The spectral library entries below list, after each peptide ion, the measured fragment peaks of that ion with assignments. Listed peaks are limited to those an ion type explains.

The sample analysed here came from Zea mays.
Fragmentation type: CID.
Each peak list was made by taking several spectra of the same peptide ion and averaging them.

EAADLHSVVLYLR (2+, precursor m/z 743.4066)
387.15   18 (b4)
472.23   10 (a5)
493.78   14 (y8^2)
494.29   15 (y8^2 M+1)
500.23   13 (b5)
550.33   19 (y9^2)
564.34   19 (y4)
607.84   14 (y10^2)
609.29   13 (a6)
637.28   33 (b6)
643.36   22 (y11^2)
663.41   30 (y5)
678.87   16 (y12^2)
724.32   14 (b7)
734.39   100 (prec-18^2)
762.48   26 (y6)
805.37   8 (b8-18)
806.38   8 (b8-18 M+1)
823.38   9 (b8)
849.51   91 (y7)
922.45   10 (b9)
986.56   59 (y8)
1099.66   9 (y9)
Estimated probability: 99%

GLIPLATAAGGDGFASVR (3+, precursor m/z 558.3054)
282.17   16 (internal-PLA)
361.21   28 (y3)
383.22   14 (internal-PLAT)
384.23   6 (internal-PLAT M+1)
432.25   78 (y4)
454.26   19 (internal-PLATA)
525.30   11 (internal-PLATAA)
579.32   29 (y5)
636.34   85 (y6)
695.35   17 (y15^2)
719.43   10 (b8-18)
751.36   26 (y7)
808.38   35 (y8)
847.40   12 (y9-18)
865.40   100 (y9)
918.43   9 (y10-18)
936.44   70 (y10)
1007.48   36 (y11)
1108.52   21 (y12)
1161.55   11 (y13-18)
1179.56   27 (y13)
1292.63   4 (y14)
Estimated probability: 99%

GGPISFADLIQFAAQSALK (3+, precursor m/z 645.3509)
297.18   11 (a4)
325.18   9 (b4)
331.23   6 (y3)
334.13   6 (internal-FAD)
384.22   6 (a5)
412.21   9 (b5)
418.26   11 (y4)
419.22   5 (internal-ISFA)
421.16   8 (internal-SFAD)
447.22   7 (internal-FADL)
473.25   13 (y9-18^2)
482.26   8 (y9^2)
529.29   7 (y5-17)
531.29   5 (a6)
546.32   18 (y5)
559.28   5 (b6)
602.32   4 (a7)
612.31   4 (b7-18)
617.35   63 (y6)
630.31   10 (b7)
631.30   15 (internal-PISFAD)
727.33   10 (b8-18)
745.34   32 (b8)
830.43   12 (a9)
835.45   100 (y8)
840.41   19 (b9-18)
858.42   43 (b9)
946.48   28 (y9-17)
953.50   7 (b10-18)
954.49   5 (b10-18 M+1)
963.51   61 (y9)
971.51   16 (b10)
1076.60   8 (y10)
1099.56   9 (b11)
Estimated probability: 99%

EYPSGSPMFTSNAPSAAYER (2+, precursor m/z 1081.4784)
467.23   9 (y3)
468.22   6 (y3 M+1)
534.21   8 (b5)
557.23   5 (internal-PSGSPM)
593.25   9 (a6)
603.23   19 (b6-18)
621.25   31 (b6)
771.34   33 (y14^2)
793.38   39 (y7)
831.34   10 (b8-18)
843.37   7 (y16^2)
864.40   24 (y8)
926.40   8 (y18-18^2)
926.91   18 (y18-17^2)
935.41   53 (y18^2)
935.91   100 (y18^2 M+1)
978.45   8 (y9)
996.40   10 (b9)
1065.48   16 (y10)
1072.46   9 (prec-18^2)
1072.95   19 (prec-18^2 M+1)
1072.96   21 (prec-17^2)
1166.52   9 (y11)
1313.60   6 (y12)
1541.68   13 (y14)
Estimated probability: 99%